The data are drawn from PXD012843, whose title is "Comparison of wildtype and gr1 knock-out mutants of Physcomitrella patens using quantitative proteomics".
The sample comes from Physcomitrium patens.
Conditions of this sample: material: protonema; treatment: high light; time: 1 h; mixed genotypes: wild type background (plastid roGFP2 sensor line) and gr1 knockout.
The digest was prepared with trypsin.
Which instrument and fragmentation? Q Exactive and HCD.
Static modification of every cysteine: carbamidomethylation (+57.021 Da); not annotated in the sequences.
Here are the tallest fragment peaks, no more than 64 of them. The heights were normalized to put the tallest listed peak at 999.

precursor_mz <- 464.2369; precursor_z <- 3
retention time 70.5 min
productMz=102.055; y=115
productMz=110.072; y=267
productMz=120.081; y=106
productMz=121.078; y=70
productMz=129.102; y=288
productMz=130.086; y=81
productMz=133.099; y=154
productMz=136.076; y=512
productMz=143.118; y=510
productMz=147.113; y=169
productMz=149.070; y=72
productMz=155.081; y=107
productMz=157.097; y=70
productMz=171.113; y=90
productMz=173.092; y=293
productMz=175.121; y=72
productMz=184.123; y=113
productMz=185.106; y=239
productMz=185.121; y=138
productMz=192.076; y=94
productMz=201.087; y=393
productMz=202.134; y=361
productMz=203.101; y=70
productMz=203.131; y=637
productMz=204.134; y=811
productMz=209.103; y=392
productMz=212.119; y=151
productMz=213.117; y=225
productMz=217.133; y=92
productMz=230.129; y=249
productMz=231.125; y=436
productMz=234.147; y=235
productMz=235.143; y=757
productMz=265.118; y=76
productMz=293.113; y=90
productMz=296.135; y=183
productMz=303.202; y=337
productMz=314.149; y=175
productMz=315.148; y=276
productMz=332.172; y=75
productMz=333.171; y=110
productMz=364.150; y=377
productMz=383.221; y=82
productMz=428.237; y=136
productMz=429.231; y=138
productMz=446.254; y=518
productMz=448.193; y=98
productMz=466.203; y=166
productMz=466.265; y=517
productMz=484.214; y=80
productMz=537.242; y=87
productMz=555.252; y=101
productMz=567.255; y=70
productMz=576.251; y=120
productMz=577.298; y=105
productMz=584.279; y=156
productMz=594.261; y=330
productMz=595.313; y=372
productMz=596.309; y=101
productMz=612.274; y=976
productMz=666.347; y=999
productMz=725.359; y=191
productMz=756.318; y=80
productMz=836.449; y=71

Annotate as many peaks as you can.
ion	m/z
y1+	147.113
y2+	204.134
y3+	303.202
y4+	466.265
y5+	595.313
y6+	666.347
y8+	836.449
b2+	209.103
b3+	296.135
b5+	484.214
b6+	555.252
b7+	612.274
b8+	725.359
y1-H2O+	129.102
y1-NH3+	130.086
y5-H2O+	577.298
b5-H2O+	466.203
b6-H2O+	537.242
b7-H2O+	594.261
a7+	584.279
int(GI-CO)	143.118
int(TA-H2O)	155.081
int(VG)	157.097
int(GI)	171.113
int(TA)	173.092
int(AE)	201.087
int(EY-CO)	265.118
int(EY)	293.113
int(AEY)	364.150
imm(E)	102.055
imm(H)	110.072
imm(Y)	136.076

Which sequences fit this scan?
AHSSTAGIAEYVGK
Match confidence: 99%

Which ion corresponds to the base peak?
At m/z 666.347: y6+, corresponding to the last 6 residues (AEYVGK), charge 1+.

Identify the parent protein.
Phosphoglycerate kinase (LOC112281452, A9TC11), residues 230 to 243.